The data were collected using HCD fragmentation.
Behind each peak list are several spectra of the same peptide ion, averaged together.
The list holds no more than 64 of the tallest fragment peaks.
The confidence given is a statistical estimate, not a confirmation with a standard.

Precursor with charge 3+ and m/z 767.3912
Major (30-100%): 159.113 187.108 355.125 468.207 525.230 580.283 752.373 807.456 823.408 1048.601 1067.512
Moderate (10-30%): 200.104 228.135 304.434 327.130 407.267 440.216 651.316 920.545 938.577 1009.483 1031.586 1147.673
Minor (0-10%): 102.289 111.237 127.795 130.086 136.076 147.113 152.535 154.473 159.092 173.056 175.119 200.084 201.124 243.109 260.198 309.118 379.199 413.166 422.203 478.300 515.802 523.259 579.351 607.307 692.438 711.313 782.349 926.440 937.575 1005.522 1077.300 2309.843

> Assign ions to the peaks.
y1 (147.113) | y2 (260.198) | y3 (407.267) | y4 (478.300) | y5 (579.351) | y6 (692.438) | y7 (807.456) | y8 (920.545) | y9 (1048.601) | y10 (1147.673) | b2 (187.108) | y1-NH3 (130.086) | y9-NH3 (1031.586) | y9-H2O++ (515.802) | a2 (159.113) | imm Y (136.076)

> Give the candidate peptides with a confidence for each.
SVAQC(+57.02)TYNQTVQLDITAFLK (prob. 99%)

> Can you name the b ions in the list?
b2.

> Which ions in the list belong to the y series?
y1, y2, y3, y4, y5, y6, y7, y8, y9 and y10.

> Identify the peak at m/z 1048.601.
m/z 1048.601: y9, the last 9 residues (QLDITAFLK), charge 1+.